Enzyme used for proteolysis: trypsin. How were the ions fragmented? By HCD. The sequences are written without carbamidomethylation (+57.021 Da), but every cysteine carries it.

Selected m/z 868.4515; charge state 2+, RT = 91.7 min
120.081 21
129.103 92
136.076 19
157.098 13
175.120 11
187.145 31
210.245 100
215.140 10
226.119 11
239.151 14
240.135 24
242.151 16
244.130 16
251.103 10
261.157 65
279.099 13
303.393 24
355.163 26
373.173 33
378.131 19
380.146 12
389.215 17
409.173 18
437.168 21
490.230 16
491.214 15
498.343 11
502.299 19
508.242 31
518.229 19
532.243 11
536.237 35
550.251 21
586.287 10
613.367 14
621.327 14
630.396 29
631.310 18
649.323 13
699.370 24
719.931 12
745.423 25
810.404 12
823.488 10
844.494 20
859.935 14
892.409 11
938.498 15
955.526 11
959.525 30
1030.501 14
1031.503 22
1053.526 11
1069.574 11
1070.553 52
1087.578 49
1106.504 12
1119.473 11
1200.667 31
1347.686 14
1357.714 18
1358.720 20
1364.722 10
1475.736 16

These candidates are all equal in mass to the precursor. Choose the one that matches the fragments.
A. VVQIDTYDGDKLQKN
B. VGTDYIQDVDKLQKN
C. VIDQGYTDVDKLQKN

VGTDYIQDVDKLQKN, listed as B.

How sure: near certain, 99%
Fragment ions: 129.10 is a2 | 261.16 is y2 | 1070.55 is y9-NH3 | 1087.58 is y9 | 536.24 is b5 | 373.17 is b4 | 1200.67 is y10 | 508.24 is a5 | 959.53 is y8 | 630.40 is y5 | 355.16 is b4-H2O | 745.42 is y6 | 240.14 is b3-H2O | 437.17 is internal GTDY | 844.49 is y7 | 136.08 is imm(Y) | 502.30 is y4 | 518.23 is b5-H2O | 631.31 is b6-H2O | 389.22 is y3 | 244.13 is y2-NH3 | 1475.74 is b13 | 242.15 is internal IQ | 613.37 is y5-NH3 | 859.94 is parent-NH3²⁺ | 1347.69 is b12 | 621.33 is a6 | 279.10 is internal DY | 649.32 is b6 | 157.10 is b2 | 380.15 is internal TDY | 1106.50 is b10 | 810.40 is y14-NH3²⁺ | 892.41 is b8 | 1069.57 is y9-H2O | 498.34 is internal KLQK | 251.10 is internal DY-CO